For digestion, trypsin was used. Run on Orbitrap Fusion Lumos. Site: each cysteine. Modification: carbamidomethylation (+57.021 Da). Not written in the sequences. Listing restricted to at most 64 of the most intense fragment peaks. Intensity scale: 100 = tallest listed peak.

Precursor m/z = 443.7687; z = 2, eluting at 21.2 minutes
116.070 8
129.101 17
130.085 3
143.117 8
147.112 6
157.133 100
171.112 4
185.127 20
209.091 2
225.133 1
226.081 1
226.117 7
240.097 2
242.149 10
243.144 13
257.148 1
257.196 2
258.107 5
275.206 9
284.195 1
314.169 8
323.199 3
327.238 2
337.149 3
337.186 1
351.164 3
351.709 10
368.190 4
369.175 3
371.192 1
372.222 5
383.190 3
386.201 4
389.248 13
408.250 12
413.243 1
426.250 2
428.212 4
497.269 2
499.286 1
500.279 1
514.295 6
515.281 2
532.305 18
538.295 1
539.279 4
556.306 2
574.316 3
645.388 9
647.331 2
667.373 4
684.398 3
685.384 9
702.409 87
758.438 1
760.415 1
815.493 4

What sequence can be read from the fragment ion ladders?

Taking the precursor at m/z 443.7687 with its charge of 2+, we get a neutral mass of 885.523 Da.

y series, reading in from the C-terminus, initial value water plus a proton (19.018):
y1 147.112: +128.094 = K
y2 275.206: +128.094 = K
y3 389.248: +114.042 = N
y4 532.305: +143.057 = E(+14.02)
y5 645.388: +113.083 = L/I
y6 702.409: +57.021 = G
y7 815.493: +113.084 = L/I
Step from the final y ion to the whole peptide (MH+): 71.04 = A

Start at 1.007 (a proton) and follow the b series from the N-terminus:
b2 185.127: +184.120 = possibly A + L/I (order not shown)
b3 242.149: +57.022 = G

The spectrum is assigned to ALGLE[+14.0157]NKK, calculated mass 885.528 Da. These steps cannot tell L from I.

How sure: high
Assignments: 129.101 = y1-H2O+, 130.085 = y1-NH3+, 143.117 = int. LG-CO, 147.112 = y1+, 157.133 = a2+, 171.112 = int. LG, 185.127 = b2+, 240.097 = int. E[+14.0157]N-H2O, 242.149 = b3+, 243.144 = int. NK, 257.148 = int. LE[+14.0157], 257.196 = y2-H2O+, 258.107 = int. E[+14.0157]N, 275.206 = y2+, 284.195 = int. LGL, 314.169 = int. GLE[+14.0157], 323.199 = y5++, 351.709 = y6++, 368.190 = int. E[+14.0157]NK-H2O, 371.192 = int. LE[+14.0157]N, 372.222 = y3-NH3+, 386.201 = int. E[+14.0157]NK, 389.248 = y3+, 408.250 = y7++, 428.212 = int. GLE[+14.0157]N, 499.286 = int. LE[+14.0157]NK, 514.295 = y4-H2O+, 515.281 = y4-NH3+, 532.305 = y4+, 645.388 = y5+, 684.398 = y6-H2O+, 685.384 = y6-NH3+, 702.409 = y6+, 815.493 = y7+